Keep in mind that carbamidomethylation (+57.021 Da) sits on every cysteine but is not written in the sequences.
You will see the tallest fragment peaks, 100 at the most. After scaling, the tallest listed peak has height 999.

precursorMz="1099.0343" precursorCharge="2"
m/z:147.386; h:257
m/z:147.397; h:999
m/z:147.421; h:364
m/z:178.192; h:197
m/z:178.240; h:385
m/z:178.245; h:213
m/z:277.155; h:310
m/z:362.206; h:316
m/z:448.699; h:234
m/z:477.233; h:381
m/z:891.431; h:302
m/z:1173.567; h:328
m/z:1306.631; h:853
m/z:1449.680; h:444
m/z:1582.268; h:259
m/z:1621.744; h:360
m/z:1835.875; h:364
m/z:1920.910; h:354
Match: YLAEVATGETRN(deam)SVVEDSQK
Estimated probability: 85%
Monoisotopic mass: 2196.0546 Da; Error: -0.3 ppm; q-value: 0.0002; Order taken from the database: Y1-L2, A3-E4, A6-T7, G8-N12, S13-D17, S18-K20
Assigned peaks: 277.155 b(2); 362.206 y(3); 477.233 b(4); 891.431 y(8); 1173.567 b(11)-H2O; 1306.631 b(12); 1449.680 y(13); 1621.744 y(15); 1835.875 b(17); 1920.910 y(18)

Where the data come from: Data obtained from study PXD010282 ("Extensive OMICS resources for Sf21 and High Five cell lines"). The study covers Spodoptera frugiperda and Trichoplusia ni. Experimental condition: strain: High Five; material: cells; extract: tryptic peptides, high pH reversed-phase prefractionated; method: MaxQuant Andromeda peak list, HCD FTMS. Proteins were digested with trypsin. Multiply charged fragments may be listed at their singly charged m/z, since the data were charge-deconvoluted.